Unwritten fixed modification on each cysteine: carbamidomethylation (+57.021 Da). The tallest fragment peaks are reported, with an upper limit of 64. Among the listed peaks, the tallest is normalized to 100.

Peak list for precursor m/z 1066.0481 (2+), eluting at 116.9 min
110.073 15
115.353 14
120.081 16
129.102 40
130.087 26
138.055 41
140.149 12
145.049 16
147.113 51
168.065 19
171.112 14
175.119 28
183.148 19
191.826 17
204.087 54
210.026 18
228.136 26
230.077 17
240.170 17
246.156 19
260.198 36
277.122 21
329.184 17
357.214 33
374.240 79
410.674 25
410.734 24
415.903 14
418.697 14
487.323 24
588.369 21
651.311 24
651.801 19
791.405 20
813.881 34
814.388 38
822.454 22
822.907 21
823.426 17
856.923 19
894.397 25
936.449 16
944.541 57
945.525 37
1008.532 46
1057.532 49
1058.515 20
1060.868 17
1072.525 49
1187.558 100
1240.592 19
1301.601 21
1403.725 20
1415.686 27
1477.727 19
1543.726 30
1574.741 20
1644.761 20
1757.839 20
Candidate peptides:
1. DGSLDVTREVDGGLETINIK - 0.99
Mods: none | Elemental formula: C89H151N25O35 | Intensity explained: 56% | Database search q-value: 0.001 | Protein: Electron transfer flavoprotein subunit beta (DPMN_075817, A0A9D3YIV6) | Precursor neutral mass: 2130.082 Da | Residues the ladder does not order: G2-D5, V6-V10, L14-E15
Fragment assignments:
110.073 15 ?
115.353 14 ?
120.081 16 ?
129.102 40 y1-H2O
130.087 26 y1-NH3
138.055 41 ?
140.149 12 ?
145.049 16 ?
147.113 51 y1
168.065 19 ?
171.112 14 internal-GL
175.119 28 ?
183.148 19 ?
191.826 17 ?
204.087 54 ?
210.026 18 ?
228.136 26 internal-IN
230.077 17 internal-DGG
240.170 17 ?
246.156 19 ?
260.198 36 y2
277.122 21 ?
329.184 17 internal-TIN
357.214 33 y3-NH3
374.240 79 y3
410.674 25 ?
410.734 24 ?
415.903 14 ?
418.697 14 ?
487.323 24 y4
588.369 21 y5
651.311 24 b13++
651.801 19 ?
791.405 20 ?
813.881 34 b16-H2O++
814.388 38 b16-NH3++
822.454 22 y15++
822.907 21 ?
823.426 17 ?
856.923 19 ?
894.397 25 ?
936.449 16 b18++
944.541 57 y9
945.525 37 ?
1008.532 46 y19++
1057.532 49 precursor-NH3++
1058.515 20 ?
1060.868 17 ?
1072.525 49 b10
1187.558 100 b11
1240.592 19 ?
1301.601 21 b13
1403.725 20 ?
1415.686 27 ?
1477.727 19 ?
1543.726 30 b15
1574.741 20 ?
1644.761 20 b16
1757.839 20 b17

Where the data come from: Species sampled: Dreissena rostriformis bugensis. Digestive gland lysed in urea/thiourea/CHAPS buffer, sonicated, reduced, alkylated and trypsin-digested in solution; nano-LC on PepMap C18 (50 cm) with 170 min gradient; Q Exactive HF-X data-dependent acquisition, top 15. The sample: material: digestive gland. Protease: trypsin. For these measurements the instrument was Q Exactive HF-X.